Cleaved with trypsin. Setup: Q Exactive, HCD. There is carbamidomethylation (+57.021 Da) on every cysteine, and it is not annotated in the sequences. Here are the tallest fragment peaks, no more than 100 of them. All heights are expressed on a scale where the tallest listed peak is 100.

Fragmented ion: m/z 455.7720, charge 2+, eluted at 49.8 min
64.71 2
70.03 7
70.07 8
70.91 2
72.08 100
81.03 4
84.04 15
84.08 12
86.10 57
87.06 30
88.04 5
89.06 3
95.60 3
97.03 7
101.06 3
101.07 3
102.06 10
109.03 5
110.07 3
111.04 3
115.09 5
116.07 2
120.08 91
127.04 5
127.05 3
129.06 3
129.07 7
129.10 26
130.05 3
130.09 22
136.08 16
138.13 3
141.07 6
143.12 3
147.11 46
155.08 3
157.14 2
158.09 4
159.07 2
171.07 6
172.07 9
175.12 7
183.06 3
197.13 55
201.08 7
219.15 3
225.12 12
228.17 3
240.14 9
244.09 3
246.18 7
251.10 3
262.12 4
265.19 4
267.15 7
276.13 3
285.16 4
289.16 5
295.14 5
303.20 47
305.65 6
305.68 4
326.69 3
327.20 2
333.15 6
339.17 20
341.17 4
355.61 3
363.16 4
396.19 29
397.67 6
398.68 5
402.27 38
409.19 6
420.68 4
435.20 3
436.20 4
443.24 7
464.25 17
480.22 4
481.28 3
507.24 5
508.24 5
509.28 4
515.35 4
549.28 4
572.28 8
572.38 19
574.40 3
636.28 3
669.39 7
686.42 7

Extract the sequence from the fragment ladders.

A precursor at m/z 455.7720 with charge 2+ means a neutral mass of 909.529 Da.

y ions, from the C-terminus, starting at water plus a proton (19.018):
y1 147.11: +128.09 = K
y2 246.18: +99.07 = V
y3 303.20: +57.02 = G
y4 402.27: +99.07 = V
y5 515.35: +113.08 = L/I
y6 572.38: +57.03 = G
y7 686.42: +114.04 = N
Remaining mass between the last y ion and MH+: 224.12 = an open gap

b ladder, starting at 1.007 for a proton, read from the N-terminus:
b ion 225.12: +224.11 = an open gap
b ion 339.17: +114.05 = N
b ion 396.19: +57.02 = G
b ion 509.28: +113.09 = L/I

Sequence with mass gaps: [224.11 Da]NGLVGVK. Any L could be I.

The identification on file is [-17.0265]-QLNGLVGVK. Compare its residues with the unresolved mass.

The gap of 224.11 is [-17.0265]-QL, calculated 224.116.
The peptide's calculated mass is 909.528 Da.

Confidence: very high, 99%
Interpreted peaks: 72.08 Imm-V, 84.04 a1, 84.08 Imm-K-NH3, 86.10 Imm-L/I, 87.06 Imm-N, 101.07 Imm-Q, 129.10 y1-H2O, 130.09 y1-NH3, 147.11 y1, 172.07 int(NG), 197.13 a2, 225.12 b2, 228.17 y2-H2O, 246.18 y2, 285.16 int(LNG), 303.20 y3, 339.17 b3, 396.19 b4, 402.27 y4, 509.28 b5, 515.35 y5, 572.38 y6, 669.39 y7-NH3, 686.42 y7
Probably co-isolated: FFNAFVEAM[+15.9949]NR, 3+, precursor 454.55. Ions: 175.12 y1, 289.16 y2, 295.14 b2, 409.19 b3, 436.20 y3, 480.22 b4, 507.24 y4, 636.28 y5